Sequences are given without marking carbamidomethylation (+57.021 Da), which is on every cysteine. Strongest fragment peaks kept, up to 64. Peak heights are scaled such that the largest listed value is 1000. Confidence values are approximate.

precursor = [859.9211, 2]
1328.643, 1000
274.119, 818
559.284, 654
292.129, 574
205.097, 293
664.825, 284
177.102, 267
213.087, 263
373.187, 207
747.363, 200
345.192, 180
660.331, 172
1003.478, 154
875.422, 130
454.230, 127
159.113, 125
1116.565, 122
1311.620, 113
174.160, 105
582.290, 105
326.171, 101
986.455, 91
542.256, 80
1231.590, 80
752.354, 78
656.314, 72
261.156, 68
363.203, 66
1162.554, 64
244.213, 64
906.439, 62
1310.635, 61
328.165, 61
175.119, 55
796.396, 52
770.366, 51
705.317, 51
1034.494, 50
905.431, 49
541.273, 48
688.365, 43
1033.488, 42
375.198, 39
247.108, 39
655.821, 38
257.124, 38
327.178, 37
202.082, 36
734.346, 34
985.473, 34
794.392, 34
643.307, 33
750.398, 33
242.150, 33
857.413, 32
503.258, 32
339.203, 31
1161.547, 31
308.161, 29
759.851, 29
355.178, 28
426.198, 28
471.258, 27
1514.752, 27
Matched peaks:
y(2) +NK: 261.156
y(3) +N: 375.198
y(5) +PS: 559.284
y(6) +T: 660.331
y(7) +S: 747.363
y(8) +Q: 875.422
y(9) +Q: 1003.478
y(10) +I: 1116.565
y(11) +D: 1231.590
y(12) +P: 1328.643
y(12)^2: 664.825
y(14) +SV: 1514.752
b(2) +GF: 205.097
b(3) +S: 292.129
y(5)-18: 541.273
y(5)-17: 542.256
y(6)-17: 643.307
y(8)-18: 857.413
y(9)-18: 985.473
y(9)-17: 986.455
y(12)-18: 1310.635
y(12)-17: 1311.620
y(12)-18^2: 655.821
y(12)-17^2: 656.314
b(3)-18: 274.119
b(4)-18: 373.187
a(2): 177.102
SN internal: 202.082
PD internal: 213.087
IQ internal: 242.150
QQ internal: 257.124
PDI internal: 326.171
PDIQ internal: 454.230
PDIQQ internal: 582.290
Matches: {"GFSVPDIQQSTPSNNK": "very high, 99%"}
PTMs: none | Formula: C73H115N21O27 | Calculated monoisotopic mass: 1717.8271 Da | Intensity explained: 80% | Backbone bonds with an ion: 12 of 15 | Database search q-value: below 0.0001 | From protein: Uncharacterized protein (EHI_167700, C4M7Z1) | Location: 26-41 | Order not shown by the fragments: G1-F2, P12-S13, N15-K16

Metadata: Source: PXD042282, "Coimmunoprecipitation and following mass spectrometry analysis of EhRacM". The sample is from Entamoeba histolytica HM-1:IMSS. The sample: strain: HM-1:IMSS; material: trophozoites; genotype: HA-EhRacM overexpression; treatment: DSP crosslinking; medium: BIS medium; extract: anti-HA co-immunoprecipitation eluate. The digestion used trypsin. MS/MS acquired on Orbitrap Fusion Lumos.